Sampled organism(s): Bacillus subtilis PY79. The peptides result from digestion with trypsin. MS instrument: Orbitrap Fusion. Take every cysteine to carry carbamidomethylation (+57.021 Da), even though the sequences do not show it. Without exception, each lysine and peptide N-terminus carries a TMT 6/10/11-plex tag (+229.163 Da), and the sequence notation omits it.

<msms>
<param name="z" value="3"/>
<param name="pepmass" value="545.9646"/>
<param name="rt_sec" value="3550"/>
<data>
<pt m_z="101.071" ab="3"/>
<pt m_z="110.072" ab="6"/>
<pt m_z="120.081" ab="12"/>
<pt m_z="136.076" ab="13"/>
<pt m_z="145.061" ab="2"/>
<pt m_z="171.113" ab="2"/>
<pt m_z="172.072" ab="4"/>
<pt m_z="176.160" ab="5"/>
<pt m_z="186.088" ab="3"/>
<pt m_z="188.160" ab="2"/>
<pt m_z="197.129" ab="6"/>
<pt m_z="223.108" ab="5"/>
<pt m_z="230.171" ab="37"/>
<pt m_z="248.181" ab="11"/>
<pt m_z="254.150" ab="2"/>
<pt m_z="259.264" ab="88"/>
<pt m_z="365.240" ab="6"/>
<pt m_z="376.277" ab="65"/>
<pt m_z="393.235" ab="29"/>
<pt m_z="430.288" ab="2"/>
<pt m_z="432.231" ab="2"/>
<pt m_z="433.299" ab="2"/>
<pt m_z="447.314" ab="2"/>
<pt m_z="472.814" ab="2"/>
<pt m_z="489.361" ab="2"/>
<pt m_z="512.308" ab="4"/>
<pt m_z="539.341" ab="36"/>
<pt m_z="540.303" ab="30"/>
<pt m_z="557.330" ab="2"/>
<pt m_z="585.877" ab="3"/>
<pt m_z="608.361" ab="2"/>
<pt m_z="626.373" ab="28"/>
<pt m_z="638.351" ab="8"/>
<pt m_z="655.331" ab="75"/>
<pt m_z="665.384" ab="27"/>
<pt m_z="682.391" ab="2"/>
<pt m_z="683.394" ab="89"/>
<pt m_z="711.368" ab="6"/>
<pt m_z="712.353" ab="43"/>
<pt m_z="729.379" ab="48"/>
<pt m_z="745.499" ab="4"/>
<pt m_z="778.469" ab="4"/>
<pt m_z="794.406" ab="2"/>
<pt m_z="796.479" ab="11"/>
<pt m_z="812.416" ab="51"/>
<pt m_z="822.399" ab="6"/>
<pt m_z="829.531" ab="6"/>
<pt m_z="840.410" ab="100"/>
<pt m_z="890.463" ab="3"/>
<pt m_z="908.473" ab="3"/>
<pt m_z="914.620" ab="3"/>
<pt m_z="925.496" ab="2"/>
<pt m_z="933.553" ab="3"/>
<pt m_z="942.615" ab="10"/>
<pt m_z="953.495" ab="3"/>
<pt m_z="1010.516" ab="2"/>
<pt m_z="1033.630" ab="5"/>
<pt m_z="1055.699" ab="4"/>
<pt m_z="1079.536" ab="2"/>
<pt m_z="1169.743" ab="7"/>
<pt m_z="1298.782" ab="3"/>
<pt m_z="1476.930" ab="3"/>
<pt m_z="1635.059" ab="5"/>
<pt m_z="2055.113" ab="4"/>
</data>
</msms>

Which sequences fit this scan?
YFDGQIGSYK
Match confidence: very high, 99%

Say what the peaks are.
{"y1": 376.277, "y2": 539.341, "y3": 626.373, "y4": 683.394, "y5": 796.479, "b1": 393.235, "b2": 540.303, "b3": 655.331, "b4": 712.353, "b5": 840.410, "b6": 953.495, "b7": 1010.516, "y3-H2O": 608.361, "y4-H2O": 665.384, "y5-H2O": 778.469, "b5-H2O": 822.399, "b8-H2O": 1079.536, "a1": 365.240, "a2": 512.308, "a5": 812.416, "a6": 925.496, "int. GS": 145.061, "int. IG": 171.113, "int. GQ": 186.088, "imm. Q": 101.071, "imm. F": 120.081, "imm. Y": 136.076, "cleaved tag": 230.171}

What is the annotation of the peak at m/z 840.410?
m/z 840.410 is due to b5, that is, the first 5 residues (YFDGQ), charge 1+.

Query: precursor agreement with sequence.
Expected m/z 545.9643; deviation +0.6 ppm.

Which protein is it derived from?
Methionine--tRNA ligase (metG, P37465), residues 381 to 390.